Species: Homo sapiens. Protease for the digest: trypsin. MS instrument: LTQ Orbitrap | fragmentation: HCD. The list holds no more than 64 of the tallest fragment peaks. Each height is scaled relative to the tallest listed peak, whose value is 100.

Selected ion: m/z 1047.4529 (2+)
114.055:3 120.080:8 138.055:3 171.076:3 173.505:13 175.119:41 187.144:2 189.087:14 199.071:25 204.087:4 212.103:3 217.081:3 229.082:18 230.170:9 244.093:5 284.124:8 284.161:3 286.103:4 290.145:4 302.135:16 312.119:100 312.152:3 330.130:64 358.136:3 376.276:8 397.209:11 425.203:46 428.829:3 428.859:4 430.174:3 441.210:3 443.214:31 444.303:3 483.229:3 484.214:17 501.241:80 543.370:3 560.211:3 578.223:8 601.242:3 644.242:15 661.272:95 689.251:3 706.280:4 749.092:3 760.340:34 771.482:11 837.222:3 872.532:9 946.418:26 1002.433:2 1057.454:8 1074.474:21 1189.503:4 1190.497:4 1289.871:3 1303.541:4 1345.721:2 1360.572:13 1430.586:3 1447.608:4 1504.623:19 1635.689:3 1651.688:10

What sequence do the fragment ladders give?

The precursor appears at m/z 1047.4529 with charge 2+; its neutral mass is 2092.891 Da.

y series read C-terminus first; origin at water plus a proton (19.018):
y1 175.119: +156.101 = R
y2 290.145: +115.026 = D
y4 501.241: +211.096 = a gap consistent with N + P
y5 661.272: +160.031 = C(+57.02)
y6 760.340: +99.068 = V
y7 946.418: +186.078 = W
y8 1074.474: +128.056 = Q
y9 1189.503: +115.029 = D
y10 1303.541: +114.038 = N
y11 1360.572: +57.031 = G
y12 1447.608: +87.036 = S
y13 1504.623: +57.015 = G
y14 1651.688: +147.065 = F
Subtracting the last y ion from MH+: 442.21 = an unresolved gap

For the b series, read from the N-terminus and start from a proton (1.007):
b1 114.055: +113.048 = A with the terminal +42.01
b2 229.082: +115.027 = D
b3 330.130: +101.048 = T
b4 443.214: +113.084 = L/I

What the steps support is [Acetyl]-ADTLFGSGNDQWVC[Carbamidomethyl]<gap 211.096>DR; they leave the rest open. Mass does not tell L from I, so L stands for either.

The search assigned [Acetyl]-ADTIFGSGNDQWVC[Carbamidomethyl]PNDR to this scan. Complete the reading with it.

The gap of 211.096 is PN, calculated 211.096.
Peptide mass: 2092.891 Da (calculated).

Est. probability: 0.99
Peak assignments: 114.06 b(1); 120.08 F immonium; 175.12 y(1); 189.09 int. DT-CO; 199.07 int. DT-H2O; 212.10 int. PN; 217.08 int. DT; 229.08 b(2); 244.09 int. DQ; 290.15 y(2); 302.14 a(3); 312.12 b(3)-H2O; 330.13 b(3); 358.14 int. NDQ; 425.20 b(4)-H2O; 430.17 int. DQW; 443.21 b(4); 483.23 y(4)-H2O; 484.21 y(4)-NH3; 501.24 y(4); 644.24 y(5)-NH3; 661.27 y(5); 760.34 y(6); 946.42 y(7); 1057.45 y(8)-NH3; 1074.47 y(8); 1189.50 y(9); 1190.50 y(9) M+1; 1303.54 y(10); 1360.57 y(11); 1430.59 y(12)-NH3; 1447.61 y(12); 1504.62 y(13); 1651.69 y(14)